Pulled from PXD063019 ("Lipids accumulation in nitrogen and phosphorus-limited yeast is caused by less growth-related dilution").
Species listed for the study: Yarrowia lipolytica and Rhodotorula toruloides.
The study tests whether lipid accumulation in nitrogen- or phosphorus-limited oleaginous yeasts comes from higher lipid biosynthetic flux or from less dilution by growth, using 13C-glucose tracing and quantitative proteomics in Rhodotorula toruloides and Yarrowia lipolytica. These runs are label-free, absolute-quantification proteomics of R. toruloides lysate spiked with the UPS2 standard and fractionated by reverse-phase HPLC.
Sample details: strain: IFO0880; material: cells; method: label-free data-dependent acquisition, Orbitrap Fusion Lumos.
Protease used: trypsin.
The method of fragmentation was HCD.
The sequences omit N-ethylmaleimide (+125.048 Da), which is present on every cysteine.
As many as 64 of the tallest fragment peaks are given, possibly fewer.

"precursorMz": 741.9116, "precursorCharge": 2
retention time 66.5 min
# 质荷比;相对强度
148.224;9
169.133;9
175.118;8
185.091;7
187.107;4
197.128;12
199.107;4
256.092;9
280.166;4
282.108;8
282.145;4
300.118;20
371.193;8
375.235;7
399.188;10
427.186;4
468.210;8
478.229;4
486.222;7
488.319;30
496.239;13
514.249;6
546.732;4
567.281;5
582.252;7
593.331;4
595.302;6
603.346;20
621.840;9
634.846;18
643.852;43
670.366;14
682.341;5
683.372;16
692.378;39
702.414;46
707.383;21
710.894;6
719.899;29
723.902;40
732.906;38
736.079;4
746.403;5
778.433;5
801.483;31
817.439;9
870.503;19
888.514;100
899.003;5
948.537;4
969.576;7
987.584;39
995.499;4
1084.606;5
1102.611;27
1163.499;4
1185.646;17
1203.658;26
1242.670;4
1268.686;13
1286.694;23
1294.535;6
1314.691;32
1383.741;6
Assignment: VPTT[Dehydrated]DVSVVDLTVR, tentative, 50% / VPT[Dehydrated]TDVSVVDLTVR, tentative, 40%
Ion assignments (top candidate):
175.118,y1+
375.235,y3+
488.319,y4+
603.346,y5+
702.414,y6+
801.483,y7+
888.514,y8+
987.584,y9+
1102.611,y10+
1185.646,y11+
593.331,y11++
1286.694,y12+
643.852,y12++
1383.741,y13+
692.378,y13++
197.128,b2+
496.239,b5+
595.302,b6+
682.341,b7+
995.499,b10+
870.503,y8-H2O+
969.576,y9-H2O+
1084.606,y10-H2O+
1268.686,y12-H2O+
634.846,y12-H2O++
683.372,y13-H2O++
280.166,b3-H2O+
478.229,b5-H2O+
169.133,a2+
732.906,precursor-H2O++
185.091,int. TT[Dehydrated]
187.107,int. VS
199.107,int. PT
282.108,int. TT[Dehydrated]D-H2O
282.145,int. PTT[Dehydrated]
300.118,int. TT[Dehydrated]D
399.188,int. TT[Dehydrated]DV